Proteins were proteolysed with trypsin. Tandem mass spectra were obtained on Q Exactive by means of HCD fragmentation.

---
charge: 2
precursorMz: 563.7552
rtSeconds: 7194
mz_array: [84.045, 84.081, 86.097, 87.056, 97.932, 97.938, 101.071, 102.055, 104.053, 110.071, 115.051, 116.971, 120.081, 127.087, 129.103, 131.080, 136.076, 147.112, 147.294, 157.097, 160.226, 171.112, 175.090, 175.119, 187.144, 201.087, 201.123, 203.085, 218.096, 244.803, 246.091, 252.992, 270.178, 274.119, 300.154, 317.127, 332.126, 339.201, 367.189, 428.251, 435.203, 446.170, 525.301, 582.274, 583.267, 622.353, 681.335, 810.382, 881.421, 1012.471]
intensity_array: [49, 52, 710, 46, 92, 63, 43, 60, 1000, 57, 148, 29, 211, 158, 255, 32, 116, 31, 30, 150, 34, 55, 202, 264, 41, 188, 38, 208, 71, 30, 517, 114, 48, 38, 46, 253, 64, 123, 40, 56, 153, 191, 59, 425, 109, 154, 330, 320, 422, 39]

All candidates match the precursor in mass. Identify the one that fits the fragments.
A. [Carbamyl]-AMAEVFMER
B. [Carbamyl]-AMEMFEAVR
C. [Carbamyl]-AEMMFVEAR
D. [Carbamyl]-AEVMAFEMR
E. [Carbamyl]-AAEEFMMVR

A, that is, [Carbamyl]-AMAEVFMER. Matches among the b and y ions: 11 for A, 5 for B, 3 for C, 5 for D and 3 for E.

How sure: high
Interpreted peaks: y1 (175.119), y3 (435.203), y4 (582.274), y5 (681.335), y6 (810.382), y7 (881.421), y8 (1012.471), b1 (115.051), b2 (246.091), b3 (317.127), b4 (446.170), a1 (87.056), a2 (218.096), internal MA-CO (175.090), internal AE (201.087), internal MA (203.085), internal AEV (300.154), internal MAE (332.126), imm E-H2O (84.045), imm E (102.055), imm M (104.053), imm F (120.081)